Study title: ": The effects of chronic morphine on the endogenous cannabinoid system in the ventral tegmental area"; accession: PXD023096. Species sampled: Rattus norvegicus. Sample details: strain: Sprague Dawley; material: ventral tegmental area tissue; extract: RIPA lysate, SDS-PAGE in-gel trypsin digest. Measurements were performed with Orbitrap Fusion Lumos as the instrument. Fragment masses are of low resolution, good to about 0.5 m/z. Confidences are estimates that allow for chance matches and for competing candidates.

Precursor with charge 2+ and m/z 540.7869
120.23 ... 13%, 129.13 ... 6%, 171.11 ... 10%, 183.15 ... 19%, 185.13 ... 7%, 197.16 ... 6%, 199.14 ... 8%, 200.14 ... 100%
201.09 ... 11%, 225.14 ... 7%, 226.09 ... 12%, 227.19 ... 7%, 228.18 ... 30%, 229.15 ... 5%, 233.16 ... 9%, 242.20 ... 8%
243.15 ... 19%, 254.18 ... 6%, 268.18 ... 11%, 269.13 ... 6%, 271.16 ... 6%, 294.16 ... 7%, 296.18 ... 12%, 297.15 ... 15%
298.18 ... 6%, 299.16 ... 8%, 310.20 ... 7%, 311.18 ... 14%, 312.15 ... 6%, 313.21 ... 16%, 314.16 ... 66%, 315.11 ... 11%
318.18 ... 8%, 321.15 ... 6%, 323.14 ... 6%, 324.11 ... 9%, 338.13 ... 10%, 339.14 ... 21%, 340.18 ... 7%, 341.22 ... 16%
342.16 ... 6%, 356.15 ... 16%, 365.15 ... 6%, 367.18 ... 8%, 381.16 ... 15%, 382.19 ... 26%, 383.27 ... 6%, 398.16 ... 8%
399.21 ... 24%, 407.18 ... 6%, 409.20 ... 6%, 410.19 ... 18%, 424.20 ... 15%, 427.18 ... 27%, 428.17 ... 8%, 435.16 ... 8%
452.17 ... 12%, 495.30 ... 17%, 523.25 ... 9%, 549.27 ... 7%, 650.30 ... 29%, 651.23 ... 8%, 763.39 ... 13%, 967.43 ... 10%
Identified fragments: 650.30: y6+ | 382.19: y7++ | 763.39: y7+ | 120.23: Imm-F | 171.11: b2+ | 967.43: y9+ | 318.18: b3+ | 651.23: y6+ 13C | 435.16: y4+ | 549.27: y5+ | 321.15: y3+ | 129.13: y1-H2O+
Putative IDs:
  LGFITNNSSK | 90%
Mods: none
Molecular formula: C47H77N13O16
Precursor mass error: -1.7 ppm
Share of listed intensity explained: 17%
Bonds covered: 7 of 9
Stretches of unproven order: S8-K10